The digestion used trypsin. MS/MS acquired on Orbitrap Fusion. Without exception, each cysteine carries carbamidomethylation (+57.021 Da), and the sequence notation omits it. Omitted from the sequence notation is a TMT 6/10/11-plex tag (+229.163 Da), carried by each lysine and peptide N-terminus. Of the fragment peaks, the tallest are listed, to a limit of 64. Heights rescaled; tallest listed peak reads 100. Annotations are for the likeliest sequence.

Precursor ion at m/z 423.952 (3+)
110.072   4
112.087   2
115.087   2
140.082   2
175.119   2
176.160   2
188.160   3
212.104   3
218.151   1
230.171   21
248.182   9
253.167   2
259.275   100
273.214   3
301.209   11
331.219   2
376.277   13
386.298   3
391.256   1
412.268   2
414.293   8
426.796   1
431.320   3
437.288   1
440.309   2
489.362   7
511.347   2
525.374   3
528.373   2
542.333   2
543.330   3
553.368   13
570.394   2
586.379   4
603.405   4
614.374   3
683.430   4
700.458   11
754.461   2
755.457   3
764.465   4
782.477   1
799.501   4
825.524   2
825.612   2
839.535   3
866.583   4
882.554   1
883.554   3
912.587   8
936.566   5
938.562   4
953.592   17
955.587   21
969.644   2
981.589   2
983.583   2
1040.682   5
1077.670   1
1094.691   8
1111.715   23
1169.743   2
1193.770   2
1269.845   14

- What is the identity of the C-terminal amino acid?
  That is lysine (K).

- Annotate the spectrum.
  - 230.171: cleaved tag
- 1269.845: parent
- 553.368: b3-NH3
- 376.277: y1
- 700.458: y4
- 301.209: b1
- 414.293: b2
- 489.362: y2
- 603.405: y3
- 764.465: b5-NH3
- 586.379: y3-NH3
- 683.430: y4-NH3
- 839.535: y5-NH3
- 273.214: a1
- 386.298: a2
- 969.644: y6
- 570.394: b3
- 112.087: immonium R-NH3

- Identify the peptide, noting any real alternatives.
  AIRPNLK
Conf.: firm

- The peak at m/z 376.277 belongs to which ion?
  m/z 376.277 is labelled y1, which refers to the last residue (K), charge 1+.

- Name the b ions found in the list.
  b1, b2 and b3.

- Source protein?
  Asparagine synthetase [glutamine-hydrolyzing] 2 (asnH, P42113), residues 369 to 375.